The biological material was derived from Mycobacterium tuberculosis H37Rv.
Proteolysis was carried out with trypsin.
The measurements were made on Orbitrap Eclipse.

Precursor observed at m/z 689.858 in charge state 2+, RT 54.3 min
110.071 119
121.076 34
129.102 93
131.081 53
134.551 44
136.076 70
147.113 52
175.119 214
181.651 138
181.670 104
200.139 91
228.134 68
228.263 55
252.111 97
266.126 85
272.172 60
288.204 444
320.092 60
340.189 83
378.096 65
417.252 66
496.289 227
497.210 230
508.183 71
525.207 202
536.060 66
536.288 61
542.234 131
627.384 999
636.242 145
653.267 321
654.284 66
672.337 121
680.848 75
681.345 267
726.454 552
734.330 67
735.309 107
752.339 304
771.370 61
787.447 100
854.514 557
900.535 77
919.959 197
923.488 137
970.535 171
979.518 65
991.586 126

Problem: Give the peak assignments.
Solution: 175.119: y1; 288.204: y2; 417.252: y3; 627.384: y5; 726.454: y6; 854.514: y7; 496.289: y8^2; 525.207: b5; 653.267: b6; 752.339: b7; 508.183: b5-17; 636.242: b6-17; 734.330: b7-18; 735.309: b7-17; 131.081: a2; 497.210: a5; 680.848: p-18^2; 681.345: p-17^2; 200.139: int(QV-28); 228.134: int(QV); 252.111: int(NH); 266.126: int(HQ); 340.189: int(PIE); 110.071: imm. H

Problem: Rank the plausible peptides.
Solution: SADNHQVPIEIR
Chance of being right: 0.99
Lower-ranked matches: -